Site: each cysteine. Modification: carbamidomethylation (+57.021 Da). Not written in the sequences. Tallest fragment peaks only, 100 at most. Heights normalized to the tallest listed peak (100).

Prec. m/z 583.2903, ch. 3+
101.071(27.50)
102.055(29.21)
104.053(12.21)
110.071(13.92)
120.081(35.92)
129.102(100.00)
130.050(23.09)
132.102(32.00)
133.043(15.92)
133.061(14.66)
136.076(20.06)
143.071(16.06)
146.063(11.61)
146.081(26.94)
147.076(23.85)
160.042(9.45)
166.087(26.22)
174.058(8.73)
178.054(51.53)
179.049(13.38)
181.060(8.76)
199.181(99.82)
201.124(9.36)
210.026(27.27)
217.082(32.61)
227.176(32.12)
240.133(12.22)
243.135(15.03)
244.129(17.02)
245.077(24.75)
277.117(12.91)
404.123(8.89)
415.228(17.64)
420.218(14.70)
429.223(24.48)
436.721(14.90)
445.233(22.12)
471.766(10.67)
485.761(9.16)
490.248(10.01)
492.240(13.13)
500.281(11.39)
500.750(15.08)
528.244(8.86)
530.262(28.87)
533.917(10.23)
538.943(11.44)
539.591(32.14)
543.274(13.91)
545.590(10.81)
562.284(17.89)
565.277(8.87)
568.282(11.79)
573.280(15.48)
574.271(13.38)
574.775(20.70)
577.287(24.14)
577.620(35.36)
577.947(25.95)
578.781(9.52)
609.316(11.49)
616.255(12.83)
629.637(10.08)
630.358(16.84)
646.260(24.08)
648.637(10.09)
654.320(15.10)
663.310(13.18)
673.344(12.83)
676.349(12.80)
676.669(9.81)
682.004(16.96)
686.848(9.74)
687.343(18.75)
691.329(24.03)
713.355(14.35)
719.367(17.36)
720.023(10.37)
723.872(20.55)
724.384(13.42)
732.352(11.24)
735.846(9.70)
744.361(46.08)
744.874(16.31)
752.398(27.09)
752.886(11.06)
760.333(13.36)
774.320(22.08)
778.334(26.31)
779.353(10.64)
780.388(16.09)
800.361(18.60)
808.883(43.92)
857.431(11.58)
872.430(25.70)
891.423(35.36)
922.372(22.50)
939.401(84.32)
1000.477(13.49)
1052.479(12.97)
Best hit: DEDKQKILDKCNEI - secure, 99%
Modifications: only the fixed ones | Elemental formula: C72H122N20O28S | Calculated monoisotopic mass: 1746.8458 Da | Error: +1.9 ppm | Bonds covered: 8 of 13 | Source protein: Heat shock cognate 71 kDa protein (HSPA8, P11142) | Residues: 564-577 | Protein's organism: Homo sapiens | Precursor neutral mass: 1746.849 Da
Interpreted peaks:
132.102 y1
663.310 y5
778.334 y6
891.423 y7
752.398 y12 2+
245.077 b2
616.255 b5
744.361 b6
857.431 b7
429.223 b7 2+
485.761 b8 2+
543.274 b9 2+
687.343 b11 2+
808.883 b13 2+
243.135 y2-H2O
760.333 y6-H2O
420.218 b7-H2O 2+
735.846 b12-NH3 2+
800.361 b13-NH3 2+
217.082 a2
577.287 parent-H2O 3+
577.620 parent-NH3 3+
404.123 internal CNE
500.281 internal DKQK
101.071 imm Q
102.055 imm E
133.043 imm C(cam)

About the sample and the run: Taxonomy: Homo sapiens. Lysates: urea lysis, methanol/chloroform peptide extraction; supernatants acidified. Reduction/alkylation, Oasis HLB SPE. Nano-LC C18 (Poroshell 50 cm), 95 min gradient, Orbitrap Exploris 480 DDA, stepped HCD. Was there a digestion step? No, the peptides were measured without protease treatment. For these measurements the instrument was Orbitrap Exploris 480.